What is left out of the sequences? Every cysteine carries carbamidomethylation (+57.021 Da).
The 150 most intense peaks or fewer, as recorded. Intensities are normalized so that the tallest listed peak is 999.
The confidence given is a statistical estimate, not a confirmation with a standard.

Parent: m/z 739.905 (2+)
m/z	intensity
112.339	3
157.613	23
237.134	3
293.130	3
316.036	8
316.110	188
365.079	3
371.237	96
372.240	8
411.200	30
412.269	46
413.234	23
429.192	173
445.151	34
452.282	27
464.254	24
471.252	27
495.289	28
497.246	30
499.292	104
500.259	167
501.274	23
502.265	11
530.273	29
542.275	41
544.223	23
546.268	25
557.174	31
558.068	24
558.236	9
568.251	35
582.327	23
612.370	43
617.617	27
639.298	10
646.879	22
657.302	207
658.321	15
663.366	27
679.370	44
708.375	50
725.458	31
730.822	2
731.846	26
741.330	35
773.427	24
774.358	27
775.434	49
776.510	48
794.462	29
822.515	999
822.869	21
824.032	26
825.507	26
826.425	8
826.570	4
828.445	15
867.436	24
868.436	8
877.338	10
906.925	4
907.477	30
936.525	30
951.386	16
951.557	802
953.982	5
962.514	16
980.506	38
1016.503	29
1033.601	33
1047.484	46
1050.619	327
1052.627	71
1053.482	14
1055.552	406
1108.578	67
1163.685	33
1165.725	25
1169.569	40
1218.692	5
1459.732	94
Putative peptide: DAELVEPLLQPVR
Probability: 99%
Close rivals: nothing close
Share of listed intensity explained: 61%
Bond coverage: 9 of 12
Species: Periconia digitata
Measured neutral mass: 1477.795 Da
Assigned peaks:
b3: 316.110
y3: 371.237
y3 iso1: 372.240
internal AELV: 413.234
b4: 429.192
internal PLLQ: 452.282
y4: 499.292
y5: 612.370
b6-H2O: 639.298
y11++: 646.879
b6: 657.302
y6: 725.458
y7: 822.515
b8: 867.436
b8 iso1: 868.436
y8: 951.557
b9-H2O: 962.514
b9: 980.506
y9-NH3: 1033.601
y9: 1050.619
b10: 1108.578

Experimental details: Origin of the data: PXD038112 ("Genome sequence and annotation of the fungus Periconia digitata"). Sample from Periconia digitata. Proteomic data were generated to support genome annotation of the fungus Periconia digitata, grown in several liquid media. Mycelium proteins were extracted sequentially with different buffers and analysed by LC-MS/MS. Recorded for this sample: strain: Y3 (CNCM I-4278); material: mycelium. Proteolysis was carried out with trypsin. Recorded on timsTOF Pro.